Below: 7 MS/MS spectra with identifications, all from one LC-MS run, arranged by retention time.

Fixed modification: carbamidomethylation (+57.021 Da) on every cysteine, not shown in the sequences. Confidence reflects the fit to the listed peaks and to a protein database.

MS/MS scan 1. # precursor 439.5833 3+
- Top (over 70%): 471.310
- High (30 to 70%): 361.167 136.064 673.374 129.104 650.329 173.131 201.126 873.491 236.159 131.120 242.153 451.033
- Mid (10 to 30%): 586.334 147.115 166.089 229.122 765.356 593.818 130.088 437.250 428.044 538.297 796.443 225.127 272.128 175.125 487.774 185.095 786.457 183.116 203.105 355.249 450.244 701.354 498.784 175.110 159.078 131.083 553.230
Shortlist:
  IQTTSLSDPAKR	very high
Error: +14.0 ppm | Matched intensity: 37%
Assigned peaks:
mz,ion
471.31,y4
236.16,y4²⁺
586.33,y5
673.37,y6
786.46,y7
873.49,y8
437.25,y8²⁺
487.77,y9²⁺
538.30,y10²⁺
242.15,b2
593.82,y11-NH3²⁺
225.13,b2-NH3

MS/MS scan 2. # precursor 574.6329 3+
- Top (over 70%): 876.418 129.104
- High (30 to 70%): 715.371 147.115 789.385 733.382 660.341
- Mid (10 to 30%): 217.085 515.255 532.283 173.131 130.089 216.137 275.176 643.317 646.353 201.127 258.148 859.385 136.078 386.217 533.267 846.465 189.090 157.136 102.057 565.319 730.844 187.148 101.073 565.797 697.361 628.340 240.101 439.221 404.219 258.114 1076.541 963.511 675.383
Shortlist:
  SKSETLSLSEQQEQK	very high
Error: +16.8 ppm | Matched intensity: 83%
Assigned peaks:
mz,ion
147.12,y1
275.18,y2
404.22,y3
532.28,y4
660.34,y5
789.39,y6
876.42,y7
1076.54,y9
216.14,b2
533.27,b5
646.35,b6
733.38,b7
846.47,b8
129.10,y1-H2O
130.09,y1-NH3
258.15,y2-NH3
643.32,y5-NH3
859.39,y7-NH3
515.26,b5-H2O
628.34,b6-H2O
715.37,b7-H2O
173.13,int. LS-CO
189.09,int. SE-CO
201.13,int. LS
217.09,int. SE
240.10,int. EQ-H2O
258.11,int. EQ
101.07,imm. Q
102.06,imm. E

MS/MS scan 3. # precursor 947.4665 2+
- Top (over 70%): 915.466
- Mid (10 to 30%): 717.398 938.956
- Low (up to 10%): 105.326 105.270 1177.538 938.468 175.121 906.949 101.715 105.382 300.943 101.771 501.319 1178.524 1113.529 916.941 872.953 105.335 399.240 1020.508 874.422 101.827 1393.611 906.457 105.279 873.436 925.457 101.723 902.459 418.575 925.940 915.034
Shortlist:
  RLEAM(ox)QESTDSEVQVR	high
Error: +15.1 ppm | Matched intensity: 72%
Assigned peaks:
mz,ion
175.12,y1
501.32,y4
717.40,y6
1020.51,y9
399.24,b3
874.42,b7
1177.54,b10
1393.61,b12
915.47,y8-H2O
1113.53,b10-CH4SO
938.47,p-H2O²⁺
938.96,p-NH3²⁺

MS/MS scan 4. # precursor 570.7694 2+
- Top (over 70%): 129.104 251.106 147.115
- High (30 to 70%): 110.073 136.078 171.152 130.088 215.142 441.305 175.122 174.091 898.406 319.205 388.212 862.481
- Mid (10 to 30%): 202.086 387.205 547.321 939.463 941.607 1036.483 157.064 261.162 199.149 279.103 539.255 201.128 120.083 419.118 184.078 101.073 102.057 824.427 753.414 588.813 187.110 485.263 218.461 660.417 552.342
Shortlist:
  NSDNYDITAK	high
Error: +12.9 ppm | Matched intensity: 20%
Assigned peaks:
mz,ion
147.12,y1
824.43,y7
202.09,b2
130.09,y1-NH3
174.09,a2
136.08,imm. Y

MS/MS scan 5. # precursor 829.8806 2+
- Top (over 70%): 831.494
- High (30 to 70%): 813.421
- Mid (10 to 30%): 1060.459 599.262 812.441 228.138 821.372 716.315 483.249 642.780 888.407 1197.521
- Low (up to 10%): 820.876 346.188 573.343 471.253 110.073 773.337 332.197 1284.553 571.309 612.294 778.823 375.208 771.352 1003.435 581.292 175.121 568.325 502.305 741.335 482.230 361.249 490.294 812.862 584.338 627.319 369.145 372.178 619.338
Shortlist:
  LNFSHGDFEEHGNR	very high
Error: +14.0 ppm | Matched intensity: 46%
Assigned peaks:
mz,ion
175.12,y1
346.19,y3
483.25,y4
612.29,y5
741.34,y6
888.41,y7
1003.44,y8
1060.46,y9
1197.52,y10
599.26,y10²⁺
1284.55,y11
642.78,y11²⁺
716.32,y12²⁺
773.34,y13²⁺
228.14,b2
375.21,b3
771.35,b7
581.29,b5-H2O
820.88,p-H2O²⁺
821.37,p-NH3²⁺
110.07,imm. H

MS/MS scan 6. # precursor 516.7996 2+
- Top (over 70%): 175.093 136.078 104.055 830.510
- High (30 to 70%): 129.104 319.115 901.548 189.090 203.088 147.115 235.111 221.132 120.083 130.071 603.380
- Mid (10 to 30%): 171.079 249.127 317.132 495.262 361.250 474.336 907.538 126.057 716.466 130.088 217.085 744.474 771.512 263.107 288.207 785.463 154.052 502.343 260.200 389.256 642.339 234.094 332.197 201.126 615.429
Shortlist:
  MANLEITLK	very high
Error: +15.6 ppm | Matched intensity: 46%
Assigned peaks:
mz,ion
147.12,y1
260.20,y2
361.25,y3
474.34,y4
603.38,y5
716.47,y6
830.51,y7
901.55,y8
203.09,b2
317.13,b3
129.10,y1-H2O
130.09,y1-NH3
175.09,a2
104.06,imm. M
Probably co-isolated: SEDFYYEILNKK [z=3] - b2 217.09, y3 389.26, y4 502.34, y5 615.43, y6 744.47, y7 907.54

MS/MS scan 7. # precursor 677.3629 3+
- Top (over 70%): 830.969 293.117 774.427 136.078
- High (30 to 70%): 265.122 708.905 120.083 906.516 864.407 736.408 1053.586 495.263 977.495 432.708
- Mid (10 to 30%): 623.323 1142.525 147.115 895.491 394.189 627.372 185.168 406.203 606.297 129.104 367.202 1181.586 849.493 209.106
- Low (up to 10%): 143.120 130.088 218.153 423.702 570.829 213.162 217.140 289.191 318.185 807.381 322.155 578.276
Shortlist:
  AHANPSTQGLFGIIQGAGYK	very high
Error: +14.1 ppm | Matched intensity: 53%
Assigned peaks:
mz,ion
147.12,y1
367.20,y3
495.26,y5
623.32,y6
736.41,y7
849.49,y8
906.52,y9
1053.59,y10
209.11,b2
394.19,b4
578.28,b6
807.38,b8
864.41,b9
432.71,b9²⁺
977.50,b10
1181.59,b12
129.10,y1-H2O
130.09,y1-NH3
606.30,y6-NH3
423.70,b9-H2O²⁺
318.19,int. GLF
120.08,imm. F
136.08,imm. Y

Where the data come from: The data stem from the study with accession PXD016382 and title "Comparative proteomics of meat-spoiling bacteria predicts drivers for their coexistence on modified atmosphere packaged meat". The sample: material: bacterial cells; medium: meat simulation medium; time: exponential growth phase. The enzyme used for digestion was trypsin. Setup: Q Exactive HF-X, HCD.